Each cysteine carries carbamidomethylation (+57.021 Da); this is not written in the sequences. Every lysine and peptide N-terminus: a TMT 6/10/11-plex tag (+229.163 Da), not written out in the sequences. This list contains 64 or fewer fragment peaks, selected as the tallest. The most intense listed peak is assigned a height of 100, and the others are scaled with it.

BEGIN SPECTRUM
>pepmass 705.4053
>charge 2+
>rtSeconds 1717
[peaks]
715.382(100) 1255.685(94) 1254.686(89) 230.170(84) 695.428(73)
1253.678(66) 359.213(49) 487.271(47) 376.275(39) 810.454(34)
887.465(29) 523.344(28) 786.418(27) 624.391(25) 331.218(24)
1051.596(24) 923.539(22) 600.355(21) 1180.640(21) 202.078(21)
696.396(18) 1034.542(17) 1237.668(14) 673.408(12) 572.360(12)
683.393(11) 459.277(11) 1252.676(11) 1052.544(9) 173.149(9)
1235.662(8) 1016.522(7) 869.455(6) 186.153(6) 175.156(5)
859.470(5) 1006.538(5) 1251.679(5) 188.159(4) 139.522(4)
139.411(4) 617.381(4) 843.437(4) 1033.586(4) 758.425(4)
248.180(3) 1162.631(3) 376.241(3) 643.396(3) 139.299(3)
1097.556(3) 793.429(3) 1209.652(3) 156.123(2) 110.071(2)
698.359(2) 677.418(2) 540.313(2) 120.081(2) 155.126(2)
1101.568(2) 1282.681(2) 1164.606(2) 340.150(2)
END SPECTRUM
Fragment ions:
120.08 → F immonium
230.17 → intact tag
331.22 → a(1)
359.21 → b(1)
376.28 → y(1)
459.28 → a(2)
487.27 → b(2)
523.34 → y(2)
572.36 → a(3)
600.36 → b(3)
624.39 → y(3)
677.42 → y(4)-H2O
695.43 → y(4)
696.40 → parent-H2O++
698.36 → b(4)-NH3
715.38 → b(4)
758.43 → a(5)
786.42 → b(5)
793.43 → y(5)-NH3
810.45 → y(5)
859.47 → a(6)
869.46 → b(6)-H2O
887.47 → b(6)
923.54 → y(6)
1006.54 → a(7)
1016.52 → b(7)-H2O
1033.59 → y(7)-H2O
1034.54 → b(7)
1051.60 → y(7)
Ranked matches:
#1 EQLDATFK - 0.99
PTMs: only the fixed ones
Formula: C58[13C]8H106N12[15N]2O19
Mass error: -0.5 ppm
Share of listed intensity explained: 62%
Cleavages seen: 7 of 7
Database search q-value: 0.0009
Precursor neutral mass: 1408.796 Da
Residues whose order the peaks leave open: none

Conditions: The analysed material came from Chryseobacterium sp. P567. The protease here was trypsin. Instrument: Orbitrap Exploris 480, HCD.